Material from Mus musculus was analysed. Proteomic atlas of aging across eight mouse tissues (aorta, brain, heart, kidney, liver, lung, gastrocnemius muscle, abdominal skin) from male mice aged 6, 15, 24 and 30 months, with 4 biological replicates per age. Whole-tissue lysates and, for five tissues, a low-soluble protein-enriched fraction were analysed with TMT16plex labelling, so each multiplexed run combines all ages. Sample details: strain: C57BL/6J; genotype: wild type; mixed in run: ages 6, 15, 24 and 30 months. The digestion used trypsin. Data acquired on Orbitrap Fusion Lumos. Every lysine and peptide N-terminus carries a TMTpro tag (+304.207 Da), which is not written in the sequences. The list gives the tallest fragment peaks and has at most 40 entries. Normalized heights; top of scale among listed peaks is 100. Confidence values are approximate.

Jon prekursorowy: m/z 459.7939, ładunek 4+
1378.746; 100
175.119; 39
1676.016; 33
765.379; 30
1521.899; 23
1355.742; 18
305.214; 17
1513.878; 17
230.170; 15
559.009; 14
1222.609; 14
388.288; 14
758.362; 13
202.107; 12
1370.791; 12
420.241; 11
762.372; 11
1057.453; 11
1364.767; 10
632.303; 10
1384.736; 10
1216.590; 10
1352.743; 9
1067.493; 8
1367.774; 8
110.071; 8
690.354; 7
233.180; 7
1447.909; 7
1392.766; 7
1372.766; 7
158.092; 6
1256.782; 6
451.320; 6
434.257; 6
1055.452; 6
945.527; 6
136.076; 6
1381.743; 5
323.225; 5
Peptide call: DKYKTLR [highly likely]
Modifications: only the fixed ones
Calculated monoisotopic mass: 1835.1451 Da
Error: +0.8 ppm
Bonds covered: 3 of 6
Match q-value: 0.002
Identified fragments: 136.076 [Imm-Y] | 158.092 [y1-NH3+] | 175.119 [y1+] | 305.214 [whole tag] | 420.241 [b1+] | 1447.909 [b4+]